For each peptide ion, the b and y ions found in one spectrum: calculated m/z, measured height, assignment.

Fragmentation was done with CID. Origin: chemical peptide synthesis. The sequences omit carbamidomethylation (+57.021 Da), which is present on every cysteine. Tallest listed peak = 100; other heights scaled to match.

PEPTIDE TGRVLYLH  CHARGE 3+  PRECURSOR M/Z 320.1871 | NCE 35
* '156.077': 10 = y1
* '159.076': 1 = b2
* '207.627': 3 = b4^2
* '216.616': 4 = y3^2
* '264.169': 14 = b5^2
* '269.161': 6 = y2
* '273.158': 3 = y4^2
* '345.700': 2 = b6^2
* '400.742': 13 = y6^2
* '414.246': 5 = b4
* '429.253': 100 = y7^2
* '432.224': 40 = y3
* '527.330': 3 = b5
* '545.308': 4 = y4

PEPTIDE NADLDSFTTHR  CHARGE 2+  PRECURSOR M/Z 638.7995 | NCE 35
* '186.087': 6 = b2
* '301.114': 20 = b3
* '312.178': 9 = y2
* '331.174': 2 = y5^2
* '374.690': 6 = y6^2
* '413.226': 19 = y3
* '414.198': 13 = b4
* '488.746': 23 = y8^2
* '514.273': 51 = y4
* '529.225': 34 = b5
* '546.259': 51 = y9^2
* '551.744': 5 = b10^2
* '581.778': 35 = y10^2
* '616.257': 60 = b6
* '661.342': 24 = y5
* '748.374': 100 = y6
* '763.326': 16 = b7
* '863.401': 67 = y7
* '864.373': 27 = b8
* '965.421': 4 = b9
* '976.485': 35 = y8
* '1091.512': 28 = y9
* '1102.480': 9 = b10

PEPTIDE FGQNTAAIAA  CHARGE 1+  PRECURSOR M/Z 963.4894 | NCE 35
* '517.298': 3 = y6
* '548.246': 3 = b5
* '619.283': 6 = b6
* '631.341': 3 = y7
* '690.321': 22 = b7
* '759.400': 4 = y8
* '803.405': 100 = b8
* '874.442': 93 = b9

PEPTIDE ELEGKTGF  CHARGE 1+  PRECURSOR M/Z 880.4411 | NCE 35
* '324.155': 9 = y3
* '372.177': 9 = b3
* '429.198': 2 = b4
* '452.250': 8 = y4
* '509.272': 65 = y5
* '557.293': 37 = b5
* '638.314': 32 = y6
* '658.341': 73 = b6
* '715.362': 100 = b7
* '751.398': 24 = y7

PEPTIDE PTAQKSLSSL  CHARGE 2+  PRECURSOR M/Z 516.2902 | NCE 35
* '199.108': 27 = b2
* '219.134': 28 = y2
* '270.145': 16 = b3
* '306.166': 15 = y3
* '307.169': 2 = b6^2
* '363.711': 2 = b7^2
* '381.721': 5 = y7^2
* '398.203': 38 = b4
* '407.227': 5 = b8^2
* '417.240': 3 = y8^2
* '419.250': 9 = y4
* '450.743': 37 = b9^2
* '467.764': 5 = y9^2
* '506.282': 17 = y5
* '526.298': 15 = b5
* '613.330': 7 = b6
* '634.377': 33 = y6
* '726.414': 38 = b7
* '762.436': 26 = y7
* '813.446': 37 = b8
* '833.473': 100 = y8
* '900.479': 13 = b9
* '934.520': 30 = y9